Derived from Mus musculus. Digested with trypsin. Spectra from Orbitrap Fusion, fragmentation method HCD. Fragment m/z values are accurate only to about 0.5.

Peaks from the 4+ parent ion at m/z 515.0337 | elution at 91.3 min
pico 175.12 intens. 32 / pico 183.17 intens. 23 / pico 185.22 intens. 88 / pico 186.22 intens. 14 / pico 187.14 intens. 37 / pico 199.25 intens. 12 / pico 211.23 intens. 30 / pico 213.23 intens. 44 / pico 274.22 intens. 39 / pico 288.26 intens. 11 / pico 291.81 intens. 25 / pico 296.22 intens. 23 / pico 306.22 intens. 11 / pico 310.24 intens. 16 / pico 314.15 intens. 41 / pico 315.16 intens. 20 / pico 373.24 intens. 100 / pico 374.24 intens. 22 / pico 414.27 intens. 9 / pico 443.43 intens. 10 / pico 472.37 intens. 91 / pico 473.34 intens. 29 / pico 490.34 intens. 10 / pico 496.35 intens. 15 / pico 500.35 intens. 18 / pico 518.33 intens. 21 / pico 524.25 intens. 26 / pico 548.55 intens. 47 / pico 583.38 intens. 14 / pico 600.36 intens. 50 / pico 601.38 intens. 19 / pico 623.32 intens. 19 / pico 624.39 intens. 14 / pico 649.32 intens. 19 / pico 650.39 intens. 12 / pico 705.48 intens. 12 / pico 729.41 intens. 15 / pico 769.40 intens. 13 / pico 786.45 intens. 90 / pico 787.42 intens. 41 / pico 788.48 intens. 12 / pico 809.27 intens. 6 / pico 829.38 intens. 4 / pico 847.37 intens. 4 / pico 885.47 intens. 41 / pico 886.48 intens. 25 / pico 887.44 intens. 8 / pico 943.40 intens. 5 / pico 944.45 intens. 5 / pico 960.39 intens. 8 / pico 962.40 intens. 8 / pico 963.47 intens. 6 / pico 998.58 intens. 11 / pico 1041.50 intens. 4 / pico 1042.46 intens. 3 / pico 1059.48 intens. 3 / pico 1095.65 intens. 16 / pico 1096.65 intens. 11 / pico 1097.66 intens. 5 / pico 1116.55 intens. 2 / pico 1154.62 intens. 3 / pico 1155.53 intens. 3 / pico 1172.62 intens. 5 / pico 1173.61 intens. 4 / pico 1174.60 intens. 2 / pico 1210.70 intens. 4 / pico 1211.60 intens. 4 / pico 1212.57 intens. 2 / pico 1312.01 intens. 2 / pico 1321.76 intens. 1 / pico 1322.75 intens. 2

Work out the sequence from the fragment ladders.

Neutral mass 2056.106 Da (precursor m/z 515.0337, 4+).

The y series goes from the C-terminus, and its starting value is water plus a proton (19.018):
y1 175.12: +156.10 = R
y2 274.22: +99.10 = V
y3 373.24: +99.02 = V
y4 472.37: +99.13 = V
y5 600.36: +127.99 = K/Q
y6 729.41: +129.05 = E
y7 786.45: +57.04 = G
y8 885.47: +99.02 = V
y9 998.58: +113.11 = L/I
y10 1095.65: +97.07 = P
y11 1210.70: +115.05 = D
MH+ exceeds the last y ion by 846.41, corresponding to an open gap

From the N-terminus, the b series, with one proton (1.007) as its origin:
b2 213.23: +212.22 = a gap that may be D + P, or L/I + V (this step gives no order)
b(n) 518.33: +305.10 = an open gap
b(n) 649.32: +130.99 = M
b(n) 847.37: +198.05 = a gap that may be P + T, or V + V (this step gives no order)
b(n) 962.40: +115.03 = D
b(n) 1059.48: +97.08 = P
b(n) 1172.62: +113.14 = L/I

Reading, N- to C-terminus: [gap 212.22][gap 305.10]M[gap 198.05]DPLVGE(K/Q)VVVR (unresolved stretches are given as masses). I and L are not distinguished.

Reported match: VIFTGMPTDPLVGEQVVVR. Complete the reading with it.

Gap 212.22 -> VI (212.152)
Gap 305.10 -> FTG (305.138)
Gap 198.05 -> PT (198.100)
Whole peptide: calculated 2056.103 Da, measured 2056.106.

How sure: 99%
Peak labels:
y1	175.12
y2	274.22
y3	373.24
y3^2	187.14
y4	472.37
y5	600.36
y6	729.41
y7	786.45
y8	885.47
y8^2	443.43
y9	998.58
y10	1095.65
y10^2	548.55
y11	1210.70
b2	213.23
b5	518.33
b6	649.32
b8	847.37
b9	962.40
b10	1059.48
b11	1172.62
y5-NH3	583.38
y7-NH3	769.40
b8-H2O	829.38
b9-H2O	944.45
b10-H2O	1041.50
b11-H2O	1154.62
a2	185.22
a5	490.34
y3 M+1	374.24
y4 M+1	473.34
y5 M+1	601.38
y7 M+1	787.42
y8 M+1	886.48
b9 M+1	963.47
y10 M+1	1096.65
b11-H2O M+1	1155.53
b11 M+1	1173.61